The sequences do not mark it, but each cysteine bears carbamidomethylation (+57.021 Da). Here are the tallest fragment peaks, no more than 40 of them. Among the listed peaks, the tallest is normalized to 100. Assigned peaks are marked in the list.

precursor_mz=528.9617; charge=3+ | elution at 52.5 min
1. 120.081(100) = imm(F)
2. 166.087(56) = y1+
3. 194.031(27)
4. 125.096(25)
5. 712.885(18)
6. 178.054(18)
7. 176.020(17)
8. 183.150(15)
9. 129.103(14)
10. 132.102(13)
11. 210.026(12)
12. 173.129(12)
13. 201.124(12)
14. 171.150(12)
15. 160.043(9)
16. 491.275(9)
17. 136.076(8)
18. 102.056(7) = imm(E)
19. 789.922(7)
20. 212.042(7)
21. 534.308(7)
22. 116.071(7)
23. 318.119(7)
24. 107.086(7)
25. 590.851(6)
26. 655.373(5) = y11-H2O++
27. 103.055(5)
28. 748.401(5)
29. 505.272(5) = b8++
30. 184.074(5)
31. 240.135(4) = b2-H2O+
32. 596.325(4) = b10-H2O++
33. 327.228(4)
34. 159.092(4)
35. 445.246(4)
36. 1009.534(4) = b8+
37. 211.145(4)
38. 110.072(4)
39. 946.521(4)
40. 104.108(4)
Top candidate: KEKFFESIVTPIF
Confidence in the match: 60%
Lower-ranked matches: other (40%)

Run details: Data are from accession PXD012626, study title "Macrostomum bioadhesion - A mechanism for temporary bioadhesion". Species of origin: Macrostomum lignano. Recorded for this sample: strain: DV1; material: tail tissue; extract: deglycosylated. The protein sample was treated with Lys-N for digestion. The peptide ions were fragmented by HCD; the mass spectrometer was Q Exactive.